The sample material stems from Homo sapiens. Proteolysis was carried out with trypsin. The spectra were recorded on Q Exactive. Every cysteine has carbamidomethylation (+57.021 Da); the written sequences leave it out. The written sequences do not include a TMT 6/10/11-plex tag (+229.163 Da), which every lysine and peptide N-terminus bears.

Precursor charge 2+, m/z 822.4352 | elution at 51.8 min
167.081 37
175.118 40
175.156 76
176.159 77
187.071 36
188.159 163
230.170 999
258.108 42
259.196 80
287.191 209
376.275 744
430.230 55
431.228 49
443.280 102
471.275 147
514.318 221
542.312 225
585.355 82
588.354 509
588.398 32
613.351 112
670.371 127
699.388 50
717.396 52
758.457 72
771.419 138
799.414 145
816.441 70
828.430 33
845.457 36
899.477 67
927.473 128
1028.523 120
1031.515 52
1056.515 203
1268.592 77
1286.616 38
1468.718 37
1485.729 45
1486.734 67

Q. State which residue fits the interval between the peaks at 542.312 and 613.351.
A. The interval measures 71.039 and matches alanine (A), residue mass 71.037.

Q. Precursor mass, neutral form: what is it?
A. By the relation M = (m/z − 1.00728) × 2, M is 1642.856 Da.

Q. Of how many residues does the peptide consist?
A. 12 residues long.

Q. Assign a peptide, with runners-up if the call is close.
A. GPSAAGEQEPDK - almost certain, 99%

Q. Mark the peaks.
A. {"y1": 376.28, "y3": 588.35, "y4": 717.40, "y5": 845.46, "y7": 1031.52, "b1": 287.19, "b3": 471.28, "b4": 542.31, "b5": 613.35, "b6": 670.37, "b7": 799.41, "b8": 927.47, "b9": 1056.52, "b11": 1268.59, "y4-18": 699.39, "y5-17": 828.43, "a1": 259.20, "a3": 443.28, "a4": 514.32, "a5": 585.36, "a7": 771.42, "a8": 899.48, "a9": 1028.52, "internal GE": 187.07, "internal EQ": 258.11, "tag ion": 230.17}